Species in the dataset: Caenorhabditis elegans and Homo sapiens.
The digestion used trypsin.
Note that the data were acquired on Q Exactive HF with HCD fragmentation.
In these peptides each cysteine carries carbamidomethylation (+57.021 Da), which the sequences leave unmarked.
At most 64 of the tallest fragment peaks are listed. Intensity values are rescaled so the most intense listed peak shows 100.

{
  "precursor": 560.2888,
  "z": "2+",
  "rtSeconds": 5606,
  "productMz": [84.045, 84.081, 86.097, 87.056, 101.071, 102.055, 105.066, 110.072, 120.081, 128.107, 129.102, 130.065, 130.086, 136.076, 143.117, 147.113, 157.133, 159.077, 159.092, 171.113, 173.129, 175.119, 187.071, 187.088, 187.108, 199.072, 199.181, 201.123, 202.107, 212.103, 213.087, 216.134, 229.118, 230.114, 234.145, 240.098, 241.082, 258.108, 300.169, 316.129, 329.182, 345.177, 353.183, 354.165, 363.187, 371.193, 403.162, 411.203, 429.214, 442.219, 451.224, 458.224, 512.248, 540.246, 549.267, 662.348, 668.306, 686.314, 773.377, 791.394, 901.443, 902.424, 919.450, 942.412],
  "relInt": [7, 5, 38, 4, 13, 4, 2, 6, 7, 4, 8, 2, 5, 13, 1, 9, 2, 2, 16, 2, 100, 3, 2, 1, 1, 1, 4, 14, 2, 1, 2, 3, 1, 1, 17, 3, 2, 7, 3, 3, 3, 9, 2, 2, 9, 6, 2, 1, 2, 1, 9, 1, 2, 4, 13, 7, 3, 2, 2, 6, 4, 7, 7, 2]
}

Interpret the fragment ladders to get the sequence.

The precursor is at m/z 560.2888, its charge is 2+, and its neutral mass is 1118.563 Da.

Here is the y series, read from the C-terminus and starting from water plus a proton (19.018):
y1 147.113: +128.095 = K
y2 234.145: +87.032 = S
y3 363.187: +129.042 = E
y4 549.267: +186.080 = W
y5 662.348: +113.081 = L/I
y6 791.394: +129.046 = E
y7 919.450: +128.056 = Q
Step from the last y ion to MH+: 200.12 = a gap consistent with L/I + S, or T + V

Take a proton (1.007) as the start and read the b series from the N-terminus:
b2 201.123: +200.116 = a gap consistent with L/I + S, or T + V
b3 329.182: +128.059 = Q
b4 458.224: +129.042 = E

These steps get as far as [200.116]QELWESK, leaving the gaps open. L is written for L/I.

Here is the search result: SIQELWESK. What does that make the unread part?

- SI: calculated 200.116, observed 200.116
Peptide mass: 1118.561 Da (calculated).

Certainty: near certain, 99%
Ion assignments: 84.045 [immonium E-H2O], 84.081 [immonium K-NH3], 86.097 [immonium L/I], 101.071 [immonium Q], 102.055 [immonium E], 129.102 [y1-H2O], 130.086 [y1-NH3], 147.113 [y1], 159.092 [immonium W], 173.129 [a2], 201.123 [b2], 216.134 [y2-H2O], 230.114 [QE-CO internal], 234.145 [y2], 240.098 [QE-H2O internal], 258.108 [QE internal], 300.169 [LW internal], 316.129 [WE internal], 329.182 [b3], 345.177 [y3-H2O], 353.183 [IQE-H2O internal], 363.187 [y3], 371.193 [IQE internal], 403.162 [WES internal], 411.203 [ELW-H2O internal], 429.214 [ELW internal], 451.224 [y7-H2O 2+], 458.224 [b4], 549.267 [y4], 662.348 [y5], 773.377 [y6-H2O], 791.394 [y6], 901.443 [y7-H2O], 902.424 [y7-NH3], 919.450 [y7]